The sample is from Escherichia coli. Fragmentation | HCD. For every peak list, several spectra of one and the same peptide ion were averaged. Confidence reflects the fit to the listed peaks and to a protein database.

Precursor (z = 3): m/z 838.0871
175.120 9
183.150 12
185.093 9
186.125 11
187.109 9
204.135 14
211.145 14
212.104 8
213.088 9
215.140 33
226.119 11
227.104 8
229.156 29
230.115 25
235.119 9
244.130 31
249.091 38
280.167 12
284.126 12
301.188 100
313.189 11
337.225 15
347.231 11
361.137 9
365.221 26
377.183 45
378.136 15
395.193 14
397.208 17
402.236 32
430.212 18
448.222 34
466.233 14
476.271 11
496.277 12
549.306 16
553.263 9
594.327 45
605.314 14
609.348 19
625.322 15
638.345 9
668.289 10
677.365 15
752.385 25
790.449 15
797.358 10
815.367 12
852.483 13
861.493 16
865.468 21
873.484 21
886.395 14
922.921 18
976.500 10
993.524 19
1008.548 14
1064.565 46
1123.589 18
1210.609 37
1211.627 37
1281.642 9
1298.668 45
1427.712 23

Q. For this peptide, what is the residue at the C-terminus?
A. The residue is lysine (K).

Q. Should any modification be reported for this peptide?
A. No, nothing to report.

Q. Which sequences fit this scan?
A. YGNTIDRQPVSASDFALQFTPGK [firm]

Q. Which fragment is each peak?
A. 186.125: y2-H2O, 187.109: y2-NH3, 204.135: y2, 301.188: y3, 313.189: int(ALQ), 361.137: int(SASD), 377.183: int(QFT), 402.236: y4, 549.306: y5, 677.365: y6, 790.449: y7, 861.493: y8, 1008.548: y9, 1123.589: y10, 1210.609: y11, 1211.627: y11+i, 1281.642: y12

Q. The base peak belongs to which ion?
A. The signal at m/z 301.188 is annotated y3: the last 3 residues (PGK), charge 1+.

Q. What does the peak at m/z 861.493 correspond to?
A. The peak at m/z 861.493 is assigned to y8, which represents the last 8 residues (ALQFTPGK), charge 1+.

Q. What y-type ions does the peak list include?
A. y2, y3, y4, y5, y6, y7, y8, y9, y10, y11 and y12.